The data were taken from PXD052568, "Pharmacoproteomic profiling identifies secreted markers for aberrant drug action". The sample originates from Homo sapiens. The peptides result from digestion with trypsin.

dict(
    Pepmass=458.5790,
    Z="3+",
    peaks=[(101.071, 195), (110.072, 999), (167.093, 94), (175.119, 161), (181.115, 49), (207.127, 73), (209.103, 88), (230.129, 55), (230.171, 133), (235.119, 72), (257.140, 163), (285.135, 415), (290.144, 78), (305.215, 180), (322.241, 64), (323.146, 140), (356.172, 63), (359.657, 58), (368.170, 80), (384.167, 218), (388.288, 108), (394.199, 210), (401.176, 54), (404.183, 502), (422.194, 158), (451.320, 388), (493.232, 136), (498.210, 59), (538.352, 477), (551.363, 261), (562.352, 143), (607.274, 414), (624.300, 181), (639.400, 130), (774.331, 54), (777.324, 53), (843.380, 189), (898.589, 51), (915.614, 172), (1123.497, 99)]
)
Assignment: HFHANQTSK(tmtpro) (99%)
Mods: a TMTpro tag on K9 | Elemental formula: C54[13C]7H93N17[15N]2O17 | Theoretical neutral mass: 1372.7172 Da | Error: -1.5 ppm | Explained intensity: 66% | Bond coverage: 7 of 8 | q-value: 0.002 | Residues the ladder does not order: H1-F2
Peak labels:
  451.320 y1
  538.352 y2
  639.400 y3
  285.135 b2
  422.194 b3
  493.232 b4
  607.274 b5
  368.170 b6(2+)
  404.183 b3-H2O
  359.657 b6-NH3(2+)
  257.140 a2
  394.199 a3
  209.103 int(HA)
  323.146 int(HAN)
  356.172 int(FHA)
  101.071 immonium Q
  110.072 immonium H
  305.215 tag ion